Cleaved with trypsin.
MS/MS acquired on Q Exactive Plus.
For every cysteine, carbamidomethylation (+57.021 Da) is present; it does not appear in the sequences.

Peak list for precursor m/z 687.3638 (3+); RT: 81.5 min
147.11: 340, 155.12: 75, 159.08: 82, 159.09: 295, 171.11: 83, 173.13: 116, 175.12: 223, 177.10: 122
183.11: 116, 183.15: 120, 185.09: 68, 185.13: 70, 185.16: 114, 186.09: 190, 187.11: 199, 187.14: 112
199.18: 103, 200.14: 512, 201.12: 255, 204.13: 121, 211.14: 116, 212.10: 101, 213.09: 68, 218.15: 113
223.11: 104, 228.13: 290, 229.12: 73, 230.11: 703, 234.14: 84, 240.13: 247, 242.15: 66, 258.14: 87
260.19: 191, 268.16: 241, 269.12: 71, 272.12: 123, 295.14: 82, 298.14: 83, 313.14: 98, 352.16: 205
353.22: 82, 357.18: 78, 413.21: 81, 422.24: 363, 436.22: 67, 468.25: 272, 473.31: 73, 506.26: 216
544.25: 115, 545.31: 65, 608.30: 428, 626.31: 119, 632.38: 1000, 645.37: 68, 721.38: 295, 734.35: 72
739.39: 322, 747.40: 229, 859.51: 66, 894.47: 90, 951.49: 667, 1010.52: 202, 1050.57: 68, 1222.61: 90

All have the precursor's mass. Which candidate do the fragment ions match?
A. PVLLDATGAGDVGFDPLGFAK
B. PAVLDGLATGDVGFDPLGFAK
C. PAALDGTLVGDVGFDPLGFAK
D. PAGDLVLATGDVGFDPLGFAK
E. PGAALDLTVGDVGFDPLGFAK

(C)
Tally of matched b and y ions: 12 for A, 12 for B, 17 for C, 12 for D and 13 for E.

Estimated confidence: high
Interpreted peaks: {"147.11": "y1", "218.15": "y2", "183.11": "y3++", "422.24": "y4", "268.16": "y5++", "632.38": "y6", "747.40": "y7", "894.47": "y8", "951.49": "y9", "1050.57": "y10", "1222.61": "y12", "240.13": "b3", "353.22": "b4", "468.25": "b5", "626.31": "b7", "739.39": "b8", "1010.52": "b11", "200.14": "y2-H2O", "201.12": "y2-NH3", "608.30": "b7-H2O", "721.38": "b8-H2O", "159.08": "internal GT", "171.11": "internal LG", "183.15": "internal PL-CO", "185.09": "internal DP-CO", "185.13": "internal AL", "211.14": "internal PL", "213.09": "internal DP", "229.12": "internal LD", "272.12": "internal VGD"}